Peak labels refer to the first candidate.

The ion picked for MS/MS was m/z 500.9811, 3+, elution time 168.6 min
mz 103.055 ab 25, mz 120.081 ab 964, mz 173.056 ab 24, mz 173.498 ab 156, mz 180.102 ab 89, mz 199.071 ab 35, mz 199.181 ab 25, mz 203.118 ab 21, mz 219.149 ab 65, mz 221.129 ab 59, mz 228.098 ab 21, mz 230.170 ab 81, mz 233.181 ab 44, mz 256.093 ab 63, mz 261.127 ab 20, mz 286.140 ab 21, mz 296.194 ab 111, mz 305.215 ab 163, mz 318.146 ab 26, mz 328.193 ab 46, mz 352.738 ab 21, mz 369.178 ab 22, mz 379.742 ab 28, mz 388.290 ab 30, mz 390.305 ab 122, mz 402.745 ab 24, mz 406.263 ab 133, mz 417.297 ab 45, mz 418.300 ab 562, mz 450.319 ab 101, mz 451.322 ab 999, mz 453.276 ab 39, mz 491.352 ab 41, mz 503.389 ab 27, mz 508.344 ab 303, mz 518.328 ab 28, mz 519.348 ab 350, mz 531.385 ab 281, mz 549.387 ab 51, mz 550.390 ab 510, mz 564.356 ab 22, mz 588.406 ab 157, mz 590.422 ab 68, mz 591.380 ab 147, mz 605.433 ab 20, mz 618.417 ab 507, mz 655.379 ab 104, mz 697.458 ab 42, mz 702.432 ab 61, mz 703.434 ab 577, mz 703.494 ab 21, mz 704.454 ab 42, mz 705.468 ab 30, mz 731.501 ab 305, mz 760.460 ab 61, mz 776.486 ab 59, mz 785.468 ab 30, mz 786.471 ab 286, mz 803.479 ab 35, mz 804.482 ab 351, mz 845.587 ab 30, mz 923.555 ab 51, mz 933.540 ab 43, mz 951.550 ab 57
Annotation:
  451.322 y1+ +K[TMTpro]
  550.390 y2+ +V
  697.458 y3+ +F
  418.300 b1+ +[TMTpro]-I
  531.385 b2+ +I
  588.406 b3+ +G
  703.434 b4+ +D
  804.482 b5+ +T
  951.550 b6+ +F
  786.471 b5-H2O+
  933.540 b6-H2O+
  390.305 a1+
  503.389 a2+
  776.486 a5+
  923.555 a6+
  173.056 int. GD
  286.140 int. IGD
  120.081 immonium F
  305.215 whole tag
Proposed peptides:
1. [TMTpro]-IIGDTFVK[TMTpro] (99%)
Elemental formula: C58[13C]14H119N11[15N]4O18; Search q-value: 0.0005; Source protein: GMP synthase [glutamine-hydrolyzing] (Gmps, Q3THK7); Protein positions: 339-346; Taxon: Mus musculus; Neutral mass: 1499.921 Da; Residues the ladder does not order: none

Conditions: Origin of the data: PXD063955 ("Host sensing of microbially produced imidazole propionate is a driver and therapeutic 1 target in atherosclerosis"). Sample organism: Mus musculus. Protease: trypsin. Fragmentation by HCD; spectra measured on Orbitrap Fusion.